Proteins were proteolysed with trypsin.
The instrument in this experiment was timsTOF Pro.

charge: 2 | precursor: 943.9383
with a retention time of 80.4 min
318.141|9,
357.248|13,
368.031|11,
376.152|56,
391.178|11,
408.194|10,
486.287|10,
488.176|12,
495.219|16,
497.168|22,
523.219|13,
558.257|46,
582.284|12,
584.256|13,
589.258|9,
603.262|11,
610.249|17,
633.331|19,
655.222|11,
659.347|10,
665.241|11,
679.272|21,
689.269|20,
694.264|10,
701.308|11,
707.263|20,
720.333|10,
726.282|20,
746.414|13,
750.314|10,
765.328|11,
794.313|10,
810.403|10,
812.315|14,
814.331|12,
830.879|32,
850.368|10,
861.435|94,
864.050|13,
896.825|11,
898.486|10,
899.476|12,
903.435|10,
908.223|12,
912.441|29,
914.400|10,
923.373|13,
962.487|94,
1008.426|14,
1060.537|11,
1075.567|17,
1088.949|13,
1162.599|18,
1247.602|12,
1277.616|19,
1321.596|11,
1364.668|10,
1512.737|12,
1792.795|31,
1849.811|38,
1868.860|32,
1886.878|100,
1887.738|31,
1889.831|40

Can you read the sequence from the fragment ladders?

With m/z 943.9383 and charge 2+, the precursor has a neutral mass of 1885.862 Da.

y ions read from the C-terminal end; the starting point is water plus a proton (19.018):
y? 357.248: +338.230 = an unassigned stretch
y? 486.287: +129.039 = E
y? 633.331: +147.044 = M(+15.99)
y? 746.414: +113.083 = L/I
y? 861.435: +115.021 = D
y? 962.487: +101.052 = T
y? 1075.567: +113.080 = L/I
y? 1162.599: +87.032 = S
y? 1277.616: +115.017 = D
y? 1364.668: +87.052 = S
Last y ion to whole peptide (MH+): 522.20 = an unassigned stretch

Reading the b ions from the N-terminus, with a proton (1.007) as the start:
b? 376.152: +375.145 = an unassigned stretch
b? 523.219: +147.067 = F
b? 610.249: +87.030 = S
b? 812.315: +202.066 = tentatively A + M, or D + S, order unknown

Result: [375.145]FSDSLTDLM(ox)E[338.230], incomplete where a mass is shown. Read L as L or I.

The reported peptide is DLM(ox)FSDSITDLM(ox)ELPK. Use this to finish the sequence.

Gap 375.145 -> DLM(ox) (375.146)
Gap 338.230 -> LPK (338.232)
Whole peptide: calculated 1885.869 Da, measured 1885.862.

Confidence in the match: almost certain
Fragment ions: 357.25 -> y3, 376.15 -> b3, 408.19 -> int(LM(ox)F), 486.29 -> y4, 497.17 -> int(M(ox)FSD), 523.22 -> b4, 610.25 -> b5, 633.33 -> y5, 707.26 -> b6-H2O, 746.41 -> y6, 794.31 -> b7-H2O, 812.32 -> b7, 861.44 -> y7, 898.49 -> y8-CH4SO, 962.49 -> y8, 1008.43 -> b9-H2O, 1075.57 -> y9, 1162.60 -> y10, 1277.62 -> y11, 1364.67 -> y12, 1886.88 -> precursor